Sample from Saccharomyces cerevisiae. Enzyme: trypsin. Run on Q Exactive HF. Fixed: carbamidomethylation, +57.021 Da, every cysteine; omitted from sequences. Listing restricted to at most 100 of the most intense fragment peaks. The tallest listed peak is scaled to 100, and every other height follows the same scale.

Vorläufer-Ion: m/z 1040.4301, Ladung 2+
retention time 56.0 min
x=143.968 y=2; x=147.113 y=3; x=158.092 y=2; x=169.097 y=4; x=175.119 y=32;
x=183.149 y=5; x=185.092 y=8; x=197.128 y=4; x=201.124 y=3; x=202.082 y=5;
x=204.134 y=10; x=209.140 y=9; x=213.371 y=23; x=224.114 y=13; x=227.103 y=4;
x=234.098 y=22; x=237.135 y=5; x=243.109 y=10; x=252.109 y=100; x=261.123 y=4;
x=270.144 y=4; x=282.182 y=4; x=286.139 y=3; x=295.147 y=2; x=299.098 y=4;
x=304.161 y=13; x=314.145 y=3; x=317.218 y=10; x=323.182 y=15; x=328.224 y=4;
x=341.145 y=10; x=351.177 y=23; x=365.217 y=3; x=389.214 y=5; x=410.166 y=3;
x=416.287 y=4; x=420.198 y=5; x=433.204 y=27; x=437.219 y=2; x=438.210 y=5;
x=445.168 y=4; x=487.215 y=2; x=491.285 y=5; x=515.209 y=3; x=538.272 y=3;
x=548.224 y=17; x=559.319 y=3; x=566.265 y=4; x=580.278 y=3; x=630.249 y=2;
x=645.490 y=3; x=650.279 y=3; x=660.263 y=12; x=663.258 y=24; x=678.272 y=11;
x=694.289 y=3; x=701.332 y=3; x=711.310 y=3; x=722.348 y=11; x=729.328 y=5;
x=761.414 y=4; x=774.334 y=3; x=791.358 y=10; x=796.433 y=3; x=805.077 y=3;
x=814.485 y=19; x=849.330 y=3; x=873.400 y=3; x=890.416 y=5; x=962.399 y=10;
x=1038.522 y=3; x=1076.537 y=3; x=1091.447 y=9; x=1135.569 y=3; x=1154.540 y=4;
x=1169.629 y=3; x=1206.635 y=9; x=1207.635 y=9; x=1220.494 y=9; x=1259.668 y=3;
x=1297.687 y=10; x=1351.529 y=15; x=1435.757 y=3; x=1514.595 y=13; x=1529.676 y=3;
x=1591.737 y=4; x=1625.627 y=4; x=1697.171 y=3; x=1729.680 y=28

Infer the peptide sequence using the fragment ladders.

The neutral mass calculated from the precursor m/z 1040.4301 and charge 2+ is 2078.846 Da.

y fragments, read from the C-terminus, starting with one water and one proton (19.018):
y1 175.119: +156.101 = R
y2 304.161: +129.042 = E
y3 433.204: +129.043 = E
y4 548.224: +115.020 = D
y5 663.258: +115.034 = D
y 849.330: +186.072 = a gap consistent with W, or A + D, or E + G
y 962.399: +113.069 = L/I
y 1091.447: +129.048 = E
y 1220.494: +129.047 = E
y 1351.529: +131.035 = M
y 1514.595: +163.066 = Y
y 1729.680: +215.085 = a gap consistent with N + T, or Q + S
Last y -> MH+ (whole peptide): 350.17 = a gap, left open

b series, read from the N-terminus, beginning at a proton (1.007):
b 252.109: +251.102 = a gap consistent with H + N
b 351.177: +99.068 = V
b 438.210: +87.033 = S
b 566.265: +128.055 = Q
b 729.328: +163.063 = Y

Combined: [251.102 Da]VSQYMEEL[186.072 Da]DDEER. These steps give only the mass of each gap. L = Leu or Ile.

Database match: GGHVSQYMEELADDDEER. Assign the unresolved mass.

251.102 = GGH (calculated 251.102)
186.072 = AD (calculated 186.064)
Calculated mass 2078.849 Da; observed 2078.846 Da.

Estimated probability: 99%
Annotated peaks: {"y1": 175.119, "y2": 304.161, "y3": 433.204, "y4": 548.224, "y5": 663.258, "y7": 849.330, "y8": 962.399, "y9": 1091.447, "y10": 1220.494, "y11": 1351.529, "y12": 1514.595, "y14": 1729.680, "b3": 252.109, "b4": 351.177, "b5": 438.210, "b6": 566.265, "b7": 729.328, "y1-NH3": 158.092, "y13-NH3": 1625.627, "b3-H2O": 234.098, "b5-H2O": 420.198, "a3": 224.114, "a4": 323.182, "a6": 538.272, "a7": 701.332, "internal-HV-CO": 209.140, "internal-HV": 237.135}